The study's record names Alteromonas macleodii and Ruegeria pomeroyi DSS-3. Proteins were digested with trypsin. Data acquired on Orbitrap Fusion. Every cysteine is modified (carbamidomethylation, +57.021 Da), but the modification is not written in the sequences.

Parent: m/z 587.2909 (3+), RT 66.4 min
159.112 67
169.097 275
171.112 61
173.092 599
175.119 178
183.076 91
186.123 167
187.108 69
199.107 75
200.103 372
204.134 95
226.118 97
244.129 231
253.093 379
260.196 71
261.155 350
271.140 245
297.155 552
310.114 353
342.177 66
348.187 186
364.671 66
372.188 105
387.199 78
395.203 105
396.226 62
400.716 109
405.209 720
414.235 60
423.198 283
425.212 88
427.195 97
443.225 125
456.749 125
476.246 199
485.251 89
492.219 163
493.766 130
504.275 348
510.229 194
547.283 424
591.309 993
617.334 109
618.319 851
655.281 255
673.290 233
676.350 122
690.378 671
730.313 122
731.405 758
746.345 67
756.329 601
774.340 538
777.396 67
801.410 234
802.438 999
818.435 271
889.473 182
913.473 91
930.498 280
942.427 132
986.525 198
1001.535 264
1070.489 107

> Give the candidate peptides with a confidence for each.
DHGLSYTPAQVSVGSGGK, secure

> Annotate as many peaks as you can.
internal-PA	169.097
internal-GL	171.112
y2-H2O	186.123
y2-NH3	187.108
internal-TP	199.107
internal-AQ	200.103
y2	204.134
y3-NH3	244.129
b2	253.093
y3	261.155
internal-PAQ	297.155
b3	310.114
y4	348.187
y5-H2O	387.199
a4	395.203
internal-PAQV	396.226
y9-H2O(2+)	400.716
y5	405.209
internal-QVSV	414.235
b4	423.198
b8-H2O(2+)	427.195
y11-NH3(2+)	485.251
b5-H2O	492.219
y11(2+)	493.766
y6	504.275
b5	510.229
y7	591.309
b6-H2O	655.281
b6	673.290
y8	690.378
a7	746.345
b7-H2O	756.329
b7	774.340
y9-NH3	801.410
y9	818.435
y10	889.473
b9	942.427
y11	986.525
b10	1070.489

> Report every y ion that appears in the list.
y2, y3, y4, y5, y6, y7, y8, y9, y10 and y11.

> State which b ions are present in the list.
b2, b3, b4, b5, b6, b7, b9 and b10.

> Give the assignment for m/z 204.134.
Peak at m/z 204.134, assigned y2: the last 2 residues (GK), charge 1+.

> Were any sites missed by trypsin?
No site was missed.